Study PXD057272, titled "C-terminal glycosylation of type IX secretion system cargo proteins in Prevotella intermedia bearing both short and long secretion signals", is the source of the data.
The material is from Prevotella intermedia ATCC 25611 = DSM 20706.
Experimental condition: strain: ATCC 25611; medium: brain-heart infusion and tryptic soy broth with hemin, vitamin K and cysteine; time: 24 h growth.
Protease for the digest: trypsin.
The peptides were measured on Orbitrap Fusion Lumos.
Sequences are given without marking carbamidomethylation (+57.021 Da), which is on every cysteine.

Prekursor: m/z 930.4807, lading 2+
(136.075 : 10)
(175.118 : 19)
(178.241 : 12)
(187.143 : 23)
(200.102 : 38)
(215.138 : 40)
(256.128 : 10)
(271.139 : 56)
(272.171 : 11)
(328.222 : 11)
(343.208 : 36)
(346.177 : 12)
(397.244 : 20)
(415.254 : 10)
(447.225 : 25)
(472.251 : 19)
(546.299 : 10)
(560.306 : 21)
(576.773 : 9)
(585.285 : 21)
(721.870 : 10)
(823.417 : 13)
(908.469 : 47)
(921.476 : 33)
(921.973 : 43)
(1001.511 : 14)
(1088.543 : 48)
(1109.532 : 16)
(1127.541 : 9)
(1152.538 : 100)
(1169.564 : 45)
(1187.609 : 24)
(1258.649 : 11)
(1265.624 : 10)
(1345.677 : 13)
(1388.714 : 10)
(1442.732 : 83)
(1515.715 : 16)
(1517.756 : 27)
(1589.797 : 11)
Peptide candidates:
* TLLSYIPSNNREEAPR: 0.99
Calculated mass: 1858.9537 Da; Share of listed intensity explained: 55%; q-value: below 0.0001; Neutral mass: 1858.947 Da; Residues the ladder does not order: T1-L2, Y5-I6, P7-E12
Fragment annotation:
Imm-Y 136.08
y1 175.12
a2 187.14
b2 215.14
y2 272.17
b3 328.22
y3 343.21
b4-H2O 397.24
b4 415.25
y4 472.25
b5-H2O 560.31
y10-NH3++ 576.77
y10++ 585.29
y14++ 823.42
precursor-H2O++ 921.48
precursor-NH3++ 921.97
y10-NH3 1152.54
y10 1169.56
y11-NH3 1265.62
b12 1388.71
y13-NH3 1515.72
b13 1517.76
Apparently also in the isolation window: AQAFPSAVSANGNVVTGNR/2 at m/z 930.47, with b2 200.10, b3 271.14, y5 546.30, y10 1001.51, y11 1088.54, y12 1187.61, y13 1258.65, y14 1345.68, y15 1442.73, y16 1589.80